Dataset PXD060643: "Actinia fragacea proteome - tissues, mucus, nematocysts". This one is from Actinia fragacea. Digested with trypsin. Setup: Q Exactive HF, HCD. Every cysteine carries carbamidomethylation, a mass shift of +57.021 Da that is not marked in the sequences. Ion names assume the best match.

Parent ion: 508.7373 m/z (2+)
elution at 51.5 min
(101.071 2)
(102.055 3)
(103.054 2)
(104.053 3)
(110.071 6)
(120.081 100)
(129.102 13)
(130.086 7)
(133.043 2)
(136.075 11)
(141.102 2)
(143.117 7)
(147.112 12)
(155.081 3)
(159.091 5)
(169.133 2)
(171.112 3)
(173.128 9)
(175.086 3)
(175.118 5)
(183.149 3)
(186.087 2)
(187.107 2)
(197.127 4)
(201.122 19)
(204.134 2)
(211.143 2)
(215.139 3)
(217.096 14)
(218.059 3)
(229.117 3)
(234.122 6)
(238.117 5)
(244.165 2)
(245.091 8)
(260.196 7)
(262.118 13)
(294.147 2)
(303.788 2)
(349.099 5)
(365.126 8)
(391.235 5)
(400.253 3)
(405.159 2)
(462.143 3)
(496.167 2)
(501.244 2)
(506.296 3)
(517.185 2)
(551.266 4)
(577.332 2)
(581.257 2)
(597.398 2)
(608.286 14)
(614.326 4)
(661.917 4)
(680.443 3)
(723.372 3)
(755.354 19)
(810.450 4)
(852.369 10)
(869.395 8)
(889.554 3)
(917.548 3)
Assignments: 147.112 -> y1+ +K; 260.196 -> y2+ +L; 391.235 -> y3+ +M; 551.266 -> y4+ +C; 608.286 -> y5+ +G; 755.354 -> y6+ +F; 869.395 -> y7+ +N; 262.118 -> b2+ +FN; 129.102 -> y1-H2O+; 130.086 -> y1-NH3+; 245.091 -> b2-NH3+; 234.122 -> a2+; 218.059 -> int GC; 349.099 -> int GCM; 365.126 -> int FGC; 405.159 -> int CML; 496.167 -> int FGCM; 104.053 -> Imm-M; 120.081 -> Imm-F; 133.043 -> Imm-C(cam)
Match: FNFGCMLK (secure, 99%)
Modifications: only the fixed ones
Formula: C46H69N11O11S2
Precursor mass error: -1.9 ppm
Bonds covered: 7 of 7
Precursor neutral mass: 1015.460 Da
Termini: one end was not made by the enzyme
Order not fixed by the main ion series: none